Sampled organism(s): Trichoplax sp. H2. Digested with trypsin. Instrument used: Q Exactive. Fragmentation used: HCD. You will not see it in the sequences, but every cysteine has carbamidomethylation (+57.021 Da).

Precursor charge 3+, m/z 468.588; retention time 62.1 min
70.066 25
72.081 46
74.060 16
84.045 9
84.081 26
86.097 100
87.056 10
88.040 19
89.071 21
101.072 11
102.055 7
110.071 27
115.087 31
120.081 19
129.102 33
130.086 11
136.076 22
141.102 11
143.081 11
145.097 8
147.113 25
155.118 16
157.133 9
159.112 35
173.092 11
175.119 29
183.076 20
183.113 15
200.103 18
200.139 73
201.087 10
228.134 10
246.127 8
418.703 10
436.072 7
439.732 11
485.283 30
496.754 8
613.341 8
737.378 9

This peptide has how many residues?
12 residues long.

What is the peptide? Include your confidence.
NIALNHQQPNVR
How sure: 0.99
Next best: none

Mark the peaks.
m/z 70.066: imm P
m/z 72.081: imm V
m/z 84.045: imm Q-NH3
m/z 86.097: imm L/I
m/z 87.056: a1
m/z 101.072: imm Q
m/z 110.071: imm H
m/z 175.119: y1
m/z 200.139: a2
m/z 228.134: b2
m/z 439.732: y7²⁺
m/z 485.283: y4
m/z 496.754: y8²⁺
m/z 613.341: y5